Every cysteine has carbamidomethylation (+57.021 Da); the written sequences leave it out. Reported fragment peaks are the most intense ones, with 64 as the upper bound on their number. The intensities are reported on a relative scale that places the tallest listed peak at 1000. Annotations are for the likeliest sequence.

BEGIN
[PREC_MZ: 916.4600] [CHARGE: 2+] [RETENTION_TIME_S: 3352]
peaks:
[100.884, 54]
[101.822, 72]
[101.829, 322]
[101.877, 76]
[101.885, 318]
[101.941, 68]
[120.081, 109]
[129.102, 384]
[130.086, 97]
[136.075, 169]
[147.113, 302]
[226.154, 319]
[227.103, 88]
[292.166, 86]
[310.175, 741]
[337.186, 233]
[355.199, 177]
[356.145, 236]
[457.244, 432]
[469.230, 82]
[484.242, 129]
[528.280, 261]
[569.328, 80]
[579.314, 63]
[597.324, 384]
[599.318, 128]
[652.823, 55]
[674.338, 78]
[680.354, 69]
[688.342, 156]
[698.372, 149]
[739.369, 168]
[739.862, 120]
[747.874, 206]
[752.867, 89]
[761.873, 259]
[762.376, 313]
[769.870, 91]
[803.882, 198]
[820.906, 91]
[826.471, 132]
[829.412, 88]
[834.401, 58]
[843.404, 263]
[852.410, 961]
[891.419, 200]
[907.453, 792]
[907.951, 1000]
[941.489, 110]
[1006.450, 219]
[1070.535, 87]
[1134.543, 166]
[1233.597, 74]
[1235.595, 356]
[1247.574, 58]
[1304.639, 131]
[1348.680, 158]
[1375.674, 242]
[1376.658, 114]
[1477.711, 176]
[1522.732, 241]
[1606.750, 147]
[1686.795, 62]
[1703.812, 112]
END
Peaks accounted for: 147.11: y1; 310.18: y2; 457.24: y3; 528.28: y4; 599.32: y5; 762.38: y6; 891.42: y7; 1006.45: y8; 1134.54: y9; 1235.60: y10; 1348.68: y11; 1477.71: y12; 739.37: y12²⁺; 1606.75: y13; 803.88: y13²⁺; 1703.81: y14; 852.41: y14²⁺; 226.15: b2; 355.20: b3; 484.24: b4; 597.32: b5; 698.37: b6; 826.47: b7; 941.49: b8; 1070.54: b9; 1233.60: b10; 1304.64: b11; 652.82: b11²⁺; 1375.67: b12; 688.34: b12²⁺; 1522.73: b13; 761.87: b13²⁺; 843.40: b14²⁺; 129.10: y1-H2O; 130.09: y1-NH3; 292.17: y2-H2O; 1686.80: y14-NH3; 337.19: b3-H2O; 579.31: b5-H2O; 680.35: b6-H2O; 752.87: b13-H2O²⁺; 834.40: b14-H2O²⁺; 569.33: a5; 907.45: prec-H2O²⁺; 907.95: prec-NH3²⁺; 227.10: int. PE; 356.15: int. PEE; 469.23: int. PEEI; 120.08: Imm-F; 136.08: Imm-Y
Putative IDs:
1. KPEEITKDEYAAFYK	confident
Modifications: none | Elemental formula: C85H126N18O27 | Calculated monoisotopic mass: 1830.9040 Da | Share of listed intensity explained: 87% | Backbone bonds with an ion: 14 of 14 | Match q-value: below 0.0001 | Protein: Histidine kinase/HSP90-like ATPase domain-containing protein (AXG93_4689s1050, A0A176WK91) | Protein's organism: Marchantia polymorpha | Neutral mass: 1830.905 Da | Stretches of unproven order: none

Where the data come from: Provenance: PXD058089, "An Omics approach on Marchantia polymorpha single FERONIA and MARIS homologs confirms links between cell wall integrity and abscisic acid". Organism(s): Marchantia polymorpha. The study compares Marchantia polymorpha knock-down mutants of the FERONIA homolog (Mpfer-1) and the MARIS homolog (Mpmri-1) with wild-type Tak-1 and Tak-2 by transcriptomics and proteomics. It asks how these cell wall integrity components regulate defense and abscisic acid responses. Recorded for this sample: run type: fraction series; material: thallus with rhizoids; pooled conditions: Tak-1, Tak-2, Mpfer-1, Mpmri-1; extract: strong cation exchange fractionation; fraction: SCX fraction 8. The proteins underwent trypsin digestion. How were the spectra acquired? On Q Exactive Plus, using HCD.